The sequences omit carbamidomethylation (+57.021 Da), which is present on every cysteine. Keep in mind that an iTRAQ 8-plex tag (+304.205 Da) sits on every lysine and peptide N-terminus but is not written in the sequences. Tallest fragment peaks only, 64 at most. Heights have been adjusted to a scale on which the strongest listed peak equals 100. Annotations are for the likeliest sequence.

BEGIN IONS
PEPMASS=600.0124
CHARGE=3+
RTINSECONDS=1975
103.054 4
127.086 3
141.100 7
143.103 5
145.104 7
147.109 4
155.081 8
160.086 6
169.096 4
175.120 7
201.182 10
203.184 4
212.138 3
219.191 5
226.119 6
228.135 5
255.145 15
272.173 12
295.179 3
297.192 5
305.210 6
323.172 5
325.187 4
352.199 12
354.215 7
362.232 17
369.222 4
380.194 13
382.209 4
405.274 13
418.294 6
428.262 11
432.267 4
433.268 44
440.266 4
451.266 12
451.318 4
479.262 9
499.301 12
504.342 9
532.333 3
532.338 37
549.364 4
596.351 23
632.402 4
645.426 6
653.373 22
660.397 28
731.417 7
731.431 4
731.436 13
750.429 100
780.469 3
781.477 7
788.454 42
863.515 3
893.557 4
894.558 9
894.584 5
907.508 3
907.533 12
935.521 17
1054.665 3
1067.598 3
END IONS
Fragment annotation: 175.12 is y1 +R | 272.17 is y2 +P | 428.26 is y4 +GV | 499.30 is y5 +A | 596.35 is y6 +P | 653.37 is y7 +G | 750.43 is y8 +P | 863.52 is y9 +L | 1067.60 is y11 +GF | 362.23 is b1 +G | 433.27 is b2 +A | 532.34 is b3 +V | 660.40 is b4 +Q | 731.44 is b5 +A | 788.45 is b6 +G | 935.52 is b7 +F | 255.15 is y2-NH3 | 354.22 is y3-NH3 | 405.27 is a2 | 504.34 is a3 | 632.40 is a4 | 907.53 is a7 | 127.09 is PG-CO internal | 155.08 is PG internal | 169.10 is PA internal | 226.12 is GPA internal | 228.14 is VQ internal | 323.17 is PGPA internal | 325.19 is PAGV internal | 380.19 is PGPAG internal | 479.26 is PGPAGV internal | 305.21 is whole tag
Peptide: GAVQAGFLPGPAGVPR - near certain
Chemical formula: C75[13C]7H132N23[15N]O21 | Theoretical neutral mass: 1797.0204 Da | Mass error: -2.8 ppm | Matched intensity: 75% | Protein match: Exocyst complex component 8 (Exoc8, Q6PGF7) | Location: 124-139

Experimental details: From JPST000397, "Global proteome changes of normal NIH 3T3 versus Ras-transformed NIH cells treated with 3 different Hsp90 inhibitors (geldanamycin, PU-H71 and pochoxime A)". Sample origin: Mus musculus. The sample: material: cultured fibroblast cells; time: 24 h treatment; medium: DMEM with 10% fetal bovine serum; mixed in run: normal NIH-3T3 and Ras-transformed NIH-3T3 cells treated with vehicle (DMSO), geldanamycin, PU-H71 or pochoxime A. Proteins were digested with trypsin. Data acquired on TripleTOF 5600.